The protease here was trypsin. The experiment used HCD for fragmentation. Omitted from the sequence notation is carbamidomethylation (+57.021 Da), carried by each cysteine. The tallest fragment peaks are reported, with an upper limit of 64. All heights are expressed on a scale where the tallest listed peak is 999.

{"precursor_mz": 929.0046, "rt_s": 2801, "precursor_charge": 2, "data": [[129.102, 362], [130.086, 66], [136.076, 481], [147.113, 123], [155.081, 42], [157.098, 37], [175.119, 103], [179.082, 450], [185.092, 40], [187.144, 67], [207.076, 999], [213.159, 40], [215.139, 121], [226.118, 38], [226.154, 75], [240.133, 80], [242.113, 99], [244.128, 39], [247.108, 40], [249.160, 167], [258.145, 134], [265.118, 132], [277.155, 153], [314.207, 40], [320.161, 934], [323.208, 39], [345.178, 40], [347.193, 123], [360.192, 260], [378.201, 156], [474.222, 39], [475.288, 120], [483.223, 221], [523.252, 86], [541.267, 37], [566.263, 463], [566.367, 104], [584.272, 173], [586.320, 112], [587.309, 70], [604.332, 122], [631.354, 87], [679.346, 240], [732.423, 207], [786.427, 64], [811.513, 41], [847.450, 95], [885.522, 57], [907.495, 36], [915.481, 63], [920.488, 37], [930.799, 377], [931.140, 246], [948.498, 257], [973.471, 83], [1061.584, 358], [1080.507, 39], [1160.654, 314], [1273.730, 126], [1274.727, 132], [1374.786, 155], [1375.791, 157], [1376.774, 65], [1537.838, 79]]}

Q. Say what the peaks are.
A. y1-H2O (129.102) | y1-NH3 (130.086) | Imm-Y (136.076) | y1 (147.113) | a1 (179.082) | internal TL-CO (187.144) | b1 (207.076) | internal LV (213.159) | internal TL (215.139) | internal DK (244.128) | internal YT-H2O (247.108) | internal LY-CO (249.160) | y2-H2O (258.145) | internal YT (265.118) | internal LY (277.155) | internal TLV (314.207) | b2 (320.161) | internal TDK (345.178) | y3 (347.193) | internal LYT-H2O (360.192) | internal LYT (378.201) | internal TDKE (474.222) | y4 (475.288) | b3 (483.223) | b4-H2O (566.263) | b4 (584.272) | y5-H2O (586.320) | y5-NH3 (587.309) | y5 (604.332) | b5-H2O (679.346) | y6 (732.423) | y7 (847.450) | p-NH3++ (920.488) | y8 (948.498) | y9 (1061.584) | y10 (1160.654) | y11 (1273.730) | y11 isotope (1274.727) | y12 (1374.786) | y12 isotope (1375.791) | y13 (1537.838)

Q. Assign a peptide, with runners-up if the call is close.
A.
- (+43.01)-YLYTLVITDKEKAEK: confident

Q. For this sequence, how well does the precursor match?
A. The calculated value is m/z 929.0038, and the resulting error is +0.8 ppm.

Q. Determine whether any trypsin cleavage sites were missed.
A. 2; cleavage was missed after K10 and K12.

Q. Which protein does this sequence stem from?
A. Large ribosomal subunit protein eL38 (RPL38, P63173), residues 41 to 55.